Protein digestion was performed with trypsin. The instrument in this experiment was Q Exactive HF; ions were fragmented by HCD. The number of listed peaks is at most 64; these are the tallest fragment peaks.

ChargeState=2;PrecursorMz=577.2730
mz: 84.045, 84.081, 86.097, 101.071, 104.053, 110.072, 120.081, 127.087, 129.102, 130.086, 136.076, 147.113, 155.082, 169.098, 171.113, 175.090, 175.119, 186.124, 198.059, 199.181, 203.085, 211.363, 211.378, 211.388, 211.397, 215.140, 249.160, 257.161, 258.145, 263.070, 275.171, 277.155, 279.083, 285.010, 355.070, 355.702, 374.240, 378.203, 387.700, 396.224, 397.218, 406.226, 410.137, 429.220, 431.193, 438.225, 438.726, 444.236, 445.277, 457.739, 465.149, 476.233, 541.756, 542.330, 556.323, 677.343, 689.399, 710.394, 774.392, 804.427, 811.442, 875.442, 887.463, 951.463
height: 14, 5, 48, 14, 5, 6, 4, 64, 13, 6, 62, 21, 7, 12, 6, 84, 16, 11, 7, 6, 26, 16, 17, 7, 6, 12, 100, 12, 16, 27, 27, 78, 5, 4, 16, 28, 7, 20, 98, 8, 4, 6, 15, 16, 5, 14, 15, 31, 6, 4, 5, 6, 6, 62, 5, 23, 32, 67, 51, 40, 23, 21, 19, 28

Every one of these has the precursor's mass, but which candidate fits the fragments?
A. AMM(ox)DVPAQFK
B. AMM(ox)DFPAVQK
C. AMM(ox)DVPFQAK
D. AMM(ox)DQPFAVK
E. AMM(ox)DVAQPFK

B, namely AMM(ox)DFPAVQK. Matches (b and y ions) = 8 for A, 12 for B, 8 for C, 8 for D and 8 for E.

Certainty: very high, 99%
Interpreted peaks:
mz,ion
84.05,Q-NH3 immonium
84.08,K-NH3 immonium
101.07,Q immonium
104.05,M immonium
120.08,F immonium
129.10,y1-H2O+
130.09,y1-NH3+
147.11,y1+
175.09,a2+
203.09,b2+
257.16,y2-H2O+
258.15,y2-NH3+
275.17,y2+
374.24,y3+
396.22,internal PAVQ
410.14,internal M(ox)DF
431.19,internal DFPA
444.24,y8-CH4SO++
445.28,y4+
465.15,b4+
476.23,y8++
541.76,y9++
542.33,y5+
689.40,y6+
804.43,y7+
887.46,y8-CH4SO+
951.46,y8+
Apparently also in the isolation window: YLTPGGLQM(ox)R/2 at m/z 576.30, with y1+ 175.12, b2+ 277.16, b3+ 378.20, y6+ 677.34, y7+ 774.39, y8+ 875.44